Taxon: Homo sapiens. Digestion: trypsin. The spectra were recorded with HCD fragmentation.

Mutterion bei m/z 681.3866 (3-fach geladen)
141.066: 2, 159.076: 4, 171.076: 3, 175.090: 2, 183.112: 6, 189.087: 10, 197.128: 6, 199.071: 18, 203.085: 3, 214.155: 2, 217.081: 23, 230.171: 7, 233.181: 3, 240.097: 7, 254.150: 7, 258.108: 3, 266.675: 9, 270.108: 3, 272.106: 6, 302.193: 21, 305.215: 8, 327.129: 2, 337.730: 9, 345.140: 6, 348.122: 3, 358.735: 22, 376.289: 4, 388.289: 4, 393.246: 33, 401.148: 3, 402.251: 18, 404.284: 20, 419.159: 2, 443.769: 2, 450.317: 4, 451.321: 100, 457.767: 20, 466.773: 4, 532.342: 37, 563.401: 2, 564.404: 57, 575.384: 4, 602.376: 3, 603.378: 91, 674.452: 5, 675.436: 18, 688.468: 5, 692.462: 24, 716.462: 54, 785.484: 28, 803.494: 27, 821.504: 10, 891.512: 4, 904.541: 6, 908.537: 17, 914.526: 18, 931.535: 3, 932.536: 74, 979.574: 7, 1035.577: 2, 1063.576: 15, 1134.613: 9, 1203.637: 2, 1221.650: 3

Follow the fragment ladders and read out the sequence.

At charge 3+, a precursor m/z of 681.3866 gives a neutral mass of 2041.138 Da.

Series: y; read from: C-terminus; start: water plus a proton (19.018):
y1 451.321: +432.303 = K(+304.21)
y2 564.404: +113.083 = L/I
y3 692.462: +128.058 = Q
y4 821.504: +129.042 = E
y5 908.537: +87.033 = S
y6 979.574: +71.037 = A
From: last y ion; to: whole peptide (MH+); difference: 1062.57 = a gap that this step does not resolve

Take a proton (1.007) as the start and read the b series from the N-terminus:
b1 404.284: +403.277 = V with the terminal +304.21
b2 532.342: +128.058 = Q
b3 603.378: +71.036 = A
b4 716.462: +113.084 = L/I
b5 803.494: +87.032 = S
b6 932.536: +129.042 = E
b7 1063.576: +131.040 = M
b8 1134.613: +71.037 = A
b9 1221.650: +87.037 = S

So the match is (+304.21)-VQALSEMASEQLK(+304.21), and its mass works out to 2041.137 Da. Note that the steps do not separate L from I.

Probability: 0.99
Fragment assignments:
141.066 AS-18 internal
159.076 AS internal
175.090 MA-28 internal
189.087 SE-28 internal
199.071 SE-18 internal
203.085 MA internal
217.081 SE internal
240.097 EQ-18 internal
258.108 EQ internal
305.215 cleaved tag
327.129 SEQ-18 internal
345.140 SEQ internal
348.122 SEM internal
376.289 a1
402.251 y4-18^2
404.284 b1
419.159 SEMA internal
451.321 y1
532.342 b2
564.404 y2
575.384 a3
603.378 b3
674.452 y3-18
675.436 y3-17
688.468 a4
692.462 y3
716.462 b4
785.484 b5-18
803.494 b5
821.504 y4
891.512 y5-17
904.541 a6
908.537 y5
914.526 b6-18
932.536 b6
979.574 y6
1035.577 a7
1063.576 b7
1134.613 b8
1203.637 b9-18
1221.650 b9